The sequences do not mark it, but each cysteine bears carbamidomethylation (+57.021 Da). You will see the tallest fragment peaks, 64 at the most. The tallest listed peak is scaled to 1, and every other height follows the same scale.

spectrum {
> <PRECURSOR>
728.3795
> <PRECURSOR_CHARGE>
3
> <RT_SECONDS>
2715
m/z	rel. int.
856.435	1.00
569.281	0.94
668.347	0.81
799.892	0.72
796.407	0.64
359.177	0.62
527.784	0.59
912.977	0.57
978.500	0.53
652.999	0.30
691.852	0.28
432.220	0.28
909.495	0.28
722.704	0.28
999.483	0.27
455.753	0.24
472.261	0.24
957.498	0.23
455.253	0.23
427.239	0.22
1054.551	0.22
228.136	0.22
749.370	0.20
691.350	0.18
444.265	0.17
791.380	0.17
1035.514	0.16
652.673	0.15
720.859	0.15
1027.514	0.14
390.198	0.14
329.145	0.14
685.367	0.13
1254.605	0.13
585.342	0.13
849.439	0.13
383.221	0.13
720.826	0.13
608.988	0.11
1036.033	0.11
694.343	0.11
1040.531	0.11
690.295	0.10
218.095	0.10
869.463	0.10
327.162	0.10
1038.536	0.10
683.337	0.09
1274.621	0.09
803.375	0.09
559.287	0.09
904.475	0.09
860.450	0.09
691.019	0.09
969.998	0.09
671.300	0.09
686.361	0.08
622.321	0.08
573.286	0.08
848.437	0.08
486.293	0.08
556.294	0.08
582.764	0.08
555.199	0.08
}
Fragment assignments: y14^2 856.435 | y4 569.281 | y5 668.347 | y13^2 799.892 | y6 796.407 | b3 359.177 | y15^2 912.977 | y16^2 978.500 | y11^2 691.852 | y3 432.220 | y7 909.495 | prec-NH3^3 722.704 | y7^2 13C 455.753 | b4 472.261 | y7^2 455.253 | b2 228.136 | y12^2 749.370 | a4 444.265 | y13-NH3^2 791.380 | y17^2 1035.514 | b9-NH3 1027.514 | y6-NH3^2 390.198 | b12-H2O^2 685.367 | y10 1254.605 | b5 585.342 | y15^3 608.988 | y8 1038.536 | y11-NH3^2 683.337 | b11 1274.621 | y15-NH3^2 904.475 | y16-NH3^2 969.998
Peptide call: LNMILTDKDTEIQVHQER, 99%
Modifications: none
Elemental formula: C92H155N27O32S
Theoretical neutral mass: 2182.1052 Da
Mass error: +5.2 ppm
Bonds covered: 14 of 17
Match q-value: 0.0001
Neutral mass: 2182.117 Da

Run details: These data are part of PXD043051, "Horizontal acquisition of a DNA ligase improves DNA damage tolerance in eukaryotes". Organism(s): Adineta vaga. Conditions of this sample: material: whole animal soluble protein extract. Digested with trypsin. Spectra were acquired on timsTOF Pro.